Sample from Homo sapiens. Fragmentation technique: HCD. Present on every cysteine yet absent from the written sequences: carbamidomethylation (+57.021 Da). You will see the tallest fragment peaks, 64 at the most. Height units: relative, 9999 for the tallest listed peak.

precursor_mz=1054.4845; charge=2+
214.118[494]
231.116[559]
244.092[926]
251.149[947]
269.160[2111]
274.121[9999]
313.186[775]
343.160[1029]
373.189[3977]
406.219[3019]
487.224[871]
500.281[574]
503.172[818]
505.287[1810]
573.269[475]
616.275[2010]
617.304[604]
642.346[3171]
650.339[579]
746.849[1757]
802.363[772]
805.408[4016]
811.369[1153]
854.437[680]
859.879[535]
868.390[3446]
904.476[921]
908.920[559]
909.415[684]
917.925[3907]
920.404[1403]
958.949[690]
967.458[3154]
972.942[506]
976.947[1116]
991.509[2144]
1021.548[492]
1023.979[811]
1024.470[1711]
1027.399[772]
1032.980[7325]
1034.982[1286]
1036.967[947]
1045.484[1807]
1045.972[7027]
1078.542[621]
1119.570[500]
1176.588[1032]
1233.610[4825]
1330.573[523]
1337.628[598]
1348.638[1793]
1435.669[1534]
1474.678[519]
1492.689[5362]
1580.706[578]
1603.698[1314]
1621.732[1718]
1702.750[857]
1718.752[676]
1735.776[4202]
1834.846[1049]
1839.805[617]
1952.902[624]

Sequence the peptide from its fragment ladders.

The uncharged mass of the precursor at m/z 1054.4845 (2+) is 2106.954 Da.

y ladder, starting at 19.018 for water plus a proton, read from the C-terminus:
y2 269.160: +250.142 = a mass that would fit H + L/I
y3 406.219: +137.059 = H
y4 505.287: +99.068 = V
y5 642.346: +137.059 = H
y6 805.408: +163.062 = Y
y7 904.476: +99.068 = V
y8 991.509: +87.033 = S
y9 1119.570: +128.061 = Q
y10 1176.588: +57.018 = G
y11 1233.610: +57.022 = G
y12 1348.638: +115.028 = D
y13 1435.669: +87.031 = S
y14 1492.689: +57.020 = G
y15 1621.732: +129.043 = E
y16 1735.776: +114.044 = N
y17 1834.846: +99.070 = V
Delta mass, final y ion to intact peptide (MH+): 273.12 = a mass that would fit C(+57.02) + L/I, or S + W

b series, read from the N-terminus, beginning at a proton (1.007):
b2 274.121: +273.114 = a mass that would fit C(+57.02) + L/I, or S + W
b3 373.189: +99.068 = V
b5 616.275: +243.086 = a mass that would fit D + Q, or E + N, or G + W
b 1702.750: +1086.475 = residues left unassigned
b 1839.805: +137.055 = H
b 1952.902: +113.097 = L/I
What remains between the final b ion and the whole peptide (MH+, less water)? 137.05 = H

That gives {273.114}VNEGSDGGQSVYHVHLH; these steps do not settle the rest. Any L could be I.

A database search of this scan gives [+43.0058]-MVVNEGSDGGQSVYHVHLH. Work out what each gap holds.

- [+43.0058]-MV: calculated 273.115, observed 273.114
The peptide's calculated mass is 2106.954 Da.

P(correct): 99%
Assigned peaks:
214.118 → int(VN)
244.092 → int(NE)
251.149 → y2-H2O
269.160 → y2
274.121 → b2
313.186 → int(VVN)
343.160 → int(VNE)
373.189 → b3
406.219 → y3
505.287 → y4
616.275 → b5
617.304 → y11++
642.346 → y5
746.849 → y14++
802.363 → y15-H2O++
805.408 → y6
811.369 → y15++
859.879 → y16-NH3++
868.390 → y16++
904.476 → y7
908.920 → y17-H2O++
909.415 → y17-NH3++
917.925 → y17++
920.404 → b17++
958.949 → y18-NH3++
967.458 → y18++
976.947 → b18++
991.509 → y8
1045.484 → precursor-H2O++
1045.972 → precursor-NH3++
1119.570 → y9
1176.588 → y10
1233.610 → y11
1348.638 → y12
1435.669 → y13
1474.678 → y14-H2O
1492.689 → y14
1621.732 → y15
1702.750 → b16
1718.752 → y16-NH3
1735.776 → y16
1834.846 → y17
1839.805 → b17
1952.902 → b18